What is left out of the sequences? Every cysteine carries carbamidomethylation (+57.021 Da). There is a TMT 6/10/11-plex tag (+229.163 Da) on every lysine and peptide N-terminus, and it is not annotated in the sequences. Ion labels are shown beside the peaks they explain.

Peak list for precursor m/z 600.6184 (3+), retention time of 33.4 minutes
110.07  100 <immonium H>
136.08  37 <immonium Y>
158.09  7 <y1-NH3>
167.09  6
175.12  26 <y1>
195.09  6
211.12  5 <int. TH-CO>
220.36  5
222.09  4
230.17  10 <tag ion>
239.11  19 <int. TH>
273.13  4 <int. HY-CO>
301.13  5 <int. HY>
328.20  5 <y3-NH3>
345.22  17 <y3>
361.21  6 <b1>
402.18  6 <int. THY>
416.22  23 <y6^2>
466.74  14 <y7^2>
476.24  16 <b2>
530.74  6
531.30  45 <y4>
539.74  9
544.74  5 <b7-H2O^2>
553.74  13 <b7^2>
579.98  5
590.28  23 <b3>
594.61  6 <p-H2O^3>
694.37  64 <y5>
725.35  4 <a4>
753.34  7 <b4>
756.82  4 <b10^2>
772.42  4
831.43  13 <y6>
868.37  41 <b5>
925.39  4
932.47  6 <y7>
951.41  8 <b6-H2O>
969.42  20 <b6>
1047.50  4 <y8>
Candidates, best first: {"MDNYDTHYWGLR": "99%"}
Modified residues: only the fixed ones; Mass error: +1.9 ppm; Share of listed intensity explained: 92%; Cleavages seen: 11 of 11; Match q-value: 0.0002; Measured neutral mass: 1798.833 Da; Stretches of unproven order: none

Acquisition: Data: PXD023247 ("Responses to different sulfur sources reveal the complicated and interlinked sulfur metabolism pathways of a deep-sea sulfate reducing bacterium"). The sample was taken from Oceanidesulfovibrio marinus. Sample details: run type: fraction series; strain: CS1; material: cells. Protease: trypsin. These are HCD spectra acquired on Q Exactive Plus.